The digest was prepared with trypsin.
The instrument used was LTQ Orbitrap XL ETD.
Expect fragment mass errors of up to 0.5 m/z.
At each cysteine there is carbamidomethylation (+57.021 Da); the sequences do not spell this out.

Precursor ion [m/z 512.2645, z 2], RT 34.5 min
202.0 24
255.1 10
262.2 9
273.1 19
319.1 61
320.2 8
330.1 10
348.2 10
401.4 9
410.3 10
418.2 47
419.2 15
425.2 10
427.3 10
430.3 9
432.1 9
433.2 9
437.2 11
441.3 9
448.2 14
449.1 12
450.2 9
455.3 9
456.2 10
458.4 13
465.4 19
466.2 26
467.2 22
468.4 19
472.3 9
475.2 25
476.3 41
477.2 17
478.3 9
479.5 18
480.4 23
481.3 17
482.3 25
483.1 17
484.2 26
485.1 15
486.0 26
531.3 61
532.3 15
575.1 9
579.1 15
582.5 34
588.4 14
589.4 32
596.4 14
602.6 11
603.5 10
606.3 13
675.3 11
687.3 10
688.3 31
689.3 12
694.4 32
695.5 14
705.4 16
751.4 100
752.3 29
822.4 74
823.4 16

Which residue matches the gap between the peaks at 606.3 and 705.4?
The residue matching the gap of 99.1 is valine (V), residue mass 99.1.

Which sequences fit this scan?
#1 NSAGYLVGSR (99%)

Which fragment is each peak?
y2 = 262.2, y3 = 319.1, y4 = 418.2, y5 = 531.3, y6 = 694.4, y7 = 751.4, y8 = 822.4, b2 = 202.0, b3 = 273.1, b4 = 330.1, b6 = 606.3, b7 = 705.4, b3-H2O = 255.1, b5-H2O = 475.2, b7-H2O = 687.3, b7-NH3 = 688.3, y4 M+1 = 419.2, y5 M+1 = 532.3, b7-NH3 M+1 = 689.3, y6 M+1 = 695.5, y7 M+1 = 752.3, y8 M+1 = 823.4